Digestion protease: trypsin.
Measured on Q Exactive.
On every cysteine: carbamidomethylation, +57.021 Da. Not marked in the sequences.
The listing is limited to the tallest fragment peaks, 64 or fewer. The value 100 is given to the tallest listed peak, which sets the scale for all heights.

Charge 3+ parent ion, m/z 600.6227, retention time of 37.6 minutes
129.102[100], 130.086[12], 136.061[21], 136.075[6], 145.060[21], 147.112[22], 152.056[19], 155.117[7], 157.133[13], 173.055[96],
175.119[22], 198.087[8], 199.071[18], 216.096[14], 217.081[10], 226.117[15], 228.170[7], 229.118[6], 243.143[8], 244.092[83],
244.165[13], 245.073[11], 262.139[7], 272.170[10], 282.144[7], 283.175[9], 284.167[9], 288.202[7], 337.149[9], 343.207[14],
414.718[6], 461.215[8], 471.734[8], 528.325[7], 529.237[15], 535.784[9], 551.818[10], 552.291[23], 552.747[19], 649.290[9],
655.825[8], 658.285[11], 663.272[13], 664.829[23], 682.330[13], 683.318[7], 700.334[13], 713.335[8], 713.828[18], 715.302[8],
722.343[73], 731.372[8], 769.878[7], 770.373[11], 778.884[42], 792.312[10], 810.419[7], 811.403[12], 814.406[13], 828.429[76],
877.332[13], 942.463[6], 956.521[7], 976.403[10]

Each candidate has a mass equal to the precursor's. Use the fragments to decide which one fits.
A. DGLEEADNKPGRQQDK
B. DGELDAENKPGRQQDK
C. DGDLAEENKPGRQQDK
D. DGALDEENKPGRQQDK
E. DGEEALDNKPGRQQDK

Answer: D
Ion types: b and y; matched: 10 for A, 10 for B, 11 for C, 13 for D and 10 for E.

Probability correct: 99%
Fragment assignments: {"y1-H2O": 129.102, "y1-NH3": 130.086, "a2": 145.060, "y1": 147.112, "b2": 173.055, "a3": 216.096, "LD internal": 229.118, "NK internal": 243.143, "b3": 244.092, "y2": 262.139, "KPG internal": 283.175, "y7++": 414.718, "y9++": 535.784, "y11-H2O++": 655.825, "y11++": 664.829, "y12-H2O++": 713.335, "y12-NH3++": 713.828, "y12++": 722.343, "y6": 731.372, "y13-NH3++": 770.373, "y13++": 778.884, "y7-H2O": 810.419, "y7-NH3": 811.403, "y14++": 814.406, "y7": 828.429, "y8": 956.521}